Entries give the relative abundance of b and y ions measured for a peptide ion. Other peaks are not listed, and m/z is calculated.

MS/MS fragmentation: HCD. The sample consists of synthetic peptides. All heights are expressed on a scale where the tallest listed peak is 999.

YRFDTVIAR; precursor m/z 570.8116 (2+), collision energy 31
175.119 ... 721 <y1>, 246.156 ... 55 <y2>, 320.172 ... 166 <b2>, 359.240 ... 111 <y3>, 458.309 ... 111 <y4>
489.280 ... 111 <y8^2>, 559.356 ... 777 <y5>, 582.267 ... 666 <b4>, 674.383 ... 333 <y6>, 683.315 ... 166 <b5>
782.383 ... 500 <b6>, 821.452 ... 999 <y7>, 895.467 ... 444 <b7>, 966.504 ... 389 <b8>

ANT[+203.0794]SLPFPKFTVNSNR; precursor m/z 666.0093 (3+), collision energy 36
175.119 ... 70 <y1>, 376.194 ... 20 <y3>, 483.262 ... 60 <y8^2>, 490.237 ... 70 <y4>, 531.788 ... 440 <y9^2>
589.305 ... 80 <y5>, 605.322 ... 100 <y10^2>, 653.838 ... 270 <b10^2>, 690.353 ... 150 <y6>, 710.391 ... 80 <y12^2>
753.907 ... 40 <y13^2>, 837.421 ... 300 <y7>, 965.516 ... 70 <y8>, 1062.569 ... 719 <y9>, 1209.637 ... 130 <y10>
1306.690 ... 999 <y11>, 1419.774 ... 50 <y12>

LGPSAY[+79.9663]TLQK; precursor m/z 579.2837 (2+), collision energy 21
147.113 ... 20 <y1>, 171.113 ... 10 <b2>, 355.198 ... 10 <b4>, 426.235 ... 30 <b5>, 489.303 ... 10 <y4>
494.231 ... 999 <y8^2>, 522.742 ... 280 <y9^2>, 732.333 ... 70 <y5>, 803.370 ... 60 <y6>, 890.402 ... 50 <y7>
987.455 ... 30 <y8>, 1011.455 ... 20 <b9>, 1044.476 ... 30 <y9>

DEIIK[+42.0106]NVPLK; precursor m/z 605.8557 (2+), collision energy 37
147.113 ... 170 <y1>, 245.077 ... 999 <b2>, 260.197 ... 100 <y2>, 357.250 ... 999 <y3>, 358.161 ... 220 <b3>
370.737 ... 10 <y6^2>, 427.279 ... 80 <y7^2>, 456.318 ... 130 <y4>, 471.245 ... 20 <b4>, 483.821 ... 10 <y8^2>
570.361 ... 180 <y5>, 641.350 ... 10 <b5>, 740.466 ... 440 <y6>, 853.551 ... 330 <y7>, 966.635 ... 70 <y8>

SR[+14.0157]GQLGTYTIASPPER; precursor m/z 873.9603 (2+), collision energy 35
175.119 ... 759 <y1>, 258.156 ... 90 <b2>, 401.214 ... 90 <y3>, 439.230 ... 70 <b8^2>, 489.754 ... 60 <b9^2>
498.267 ... 999 <y4>, 585.299 ... 380 <y5>, 656.336 ... 410 <y6>, 769.420 ... 190 <y7>, 870.468 ... 500 <y8>
978.500 ... 230 <b9>, 1033.531 ... 310 <y9>, 1091.584 ... 80 <b10>, 1162.621 ... 250 <b11>, 1191.600 ... 759 <y11>
1249.654 ... 490 <b12>, 1304.684 ... 400 <y12>, 1489.765 ... 380 <y14>, 1572.802 ... 160 <b15>

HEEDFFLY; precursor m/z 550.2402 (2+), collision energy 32
182.081 ... 699 <y1>, 267.109 ... 210 <b2>, 295.165 ... 200 <y2>, 396.151 ... 50 <b3>, 511.178 ... 310 <b4>
658.247 ... 899 <b5>, 805.315 ... 999 <b6>, 918.399 ... 190 <b7>

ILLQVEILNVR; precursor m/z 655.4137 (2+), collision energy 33
175.119 ... 80 <y1>, 227.175 ... 909 <b2>, 274.187 ... 50 <y2>, 340.259 ... 120 <b3>, 388.230 ... 150 <y3>
468.318 ... 80 <b4>, 485.788 ... 20 <y8^2>, 501.314 ... 250 <y4>, 542.330 ... 20 <y9^2>, 567.386 ... 30 <b5>
614.398 ... 290 <y5>, 696.429 ... 30 <b6>, 743.441 ... 769 <y6>, 842.509 ... 999 <y7>, 970.568 ... 589 <y8>
1083.652 ... 500 <y9>, 1196.736 ... 50 <y10>

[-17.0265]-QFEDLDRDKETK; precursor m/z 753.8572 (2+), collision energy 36
147.113 ... 460 <y1>, 248.160 ... 639 <y2>, 259.108 ... 869 <b2>, 377.203 ... 70 <y3>, 388.150 ... 579 <b3>
502.772 ... 120 <y8^2>, 503.177 ... 999 <b4>, 505.298 ... 100 <y4>, 616.261 ... 100 <b5>, 620.325 ... 250 <y5>
630.281 ... 230 <b10^2>, 680.804 ... 90 <b11^2>, 1002.416 ... 240 <b8>, 1130.511 ... 200 <b9>, 1259.554 ... 220 <b10>

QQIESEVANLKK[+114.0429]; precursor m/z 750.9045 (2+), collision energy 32
257.124 ... 599 <b2>, 261.156 ... 629 <y1>, 370.208 ... 160 <b3>, 389.251 ... 999 <y2>, 499.251 ... 30 <b4>
502.335 ... 440 <y3>, 616.378 ... 440 <y4>, 620.830 ... 30 <b11^2>, 687.415 ... 869 <y5>, 786.483 ... 589 <y6>
814.394 ... 40 <b7>, 885.431 ... 30 <b8>, 915.526 ... 330 <y7>, 1002.558 ... 879 <y8>, 1131.600 ... 729 <y9>
1244.684 ... 579 <y10>